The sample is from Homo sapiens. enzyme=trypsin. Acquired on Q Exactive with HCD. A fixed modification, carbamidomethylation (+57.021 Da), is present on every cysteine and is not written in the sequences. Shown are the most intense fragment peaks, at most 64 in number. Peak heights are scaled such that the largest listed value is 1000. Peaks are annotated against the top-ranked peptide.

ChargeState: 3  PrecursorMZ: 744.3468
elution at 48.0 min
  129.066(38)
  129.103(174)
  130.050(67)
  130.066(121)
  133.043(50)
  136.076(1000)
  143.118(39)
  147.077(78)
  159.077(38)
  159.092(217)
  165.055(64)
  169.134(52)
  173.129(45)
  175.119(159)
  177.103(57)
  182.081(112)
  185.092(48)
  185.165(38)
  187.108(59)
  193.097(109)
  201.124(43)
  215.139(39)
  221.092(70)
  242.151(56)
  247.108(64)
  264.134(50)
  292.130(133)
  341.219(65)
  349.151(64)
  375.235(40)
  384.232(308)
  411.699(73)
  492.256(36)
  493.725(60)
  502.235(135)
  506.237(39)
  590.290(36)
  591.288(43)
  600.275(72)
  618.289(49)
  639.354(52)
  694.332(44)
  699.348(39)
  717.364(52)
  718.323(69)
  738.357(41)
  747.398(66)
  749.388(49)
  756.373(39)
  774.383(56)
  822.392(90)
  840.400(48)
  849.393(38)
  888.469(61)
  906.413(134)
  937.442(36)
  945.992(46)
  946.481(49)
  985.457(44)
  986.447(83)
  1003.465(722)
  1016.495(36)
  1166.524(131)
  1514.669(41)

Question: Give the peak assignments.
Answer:
182.081 → y1 +Y
849.393 → y6
906.413 → y7 +G
1003.465 → y8 +P
502.235 → y8²⁺
1166.524 → y9 +Y
1514.669 → y12 +GYQ
187.108 → b2 +VS
618.289 → b6
717.364 → b7 +V
774.383 → b8 +G
937.442 → b9 +Y
292.130 → y2-H2O
986.447 → y8-NH3
493.725 → y8-NH3²⁺
600.275 → b6-H2O
699.348 → b7-H2O
756.373 → b8-H2O
590.290 → a6
159.077 → internal GT
193.097 → internal GY-CO
221.092 → internal GY
349.151 → internal GYQ
506.237 → internal WVGY
694.332 → internal PGYRGY
136.076 → immonium Y
159.092 → immonium W

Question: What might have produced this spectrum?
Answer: VSSGTWVGYQYPGYRGYQY [0.99]

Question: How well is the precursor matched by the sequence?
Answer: The calculated m/z comes out at 744.3446, for an error of +3.0 ppm.

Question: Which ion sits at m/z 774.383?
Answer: m/z 774.383 is b8: the first 8 residues (VSSGTWVG), charge 1+.

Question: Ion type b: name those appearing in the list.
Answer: b2, b6, b7, b8 and b9.

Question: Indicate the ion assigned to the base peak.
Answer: You are looking at immonium Y at m/z 136.076, which corresponds to the immonium ion of tyrosine.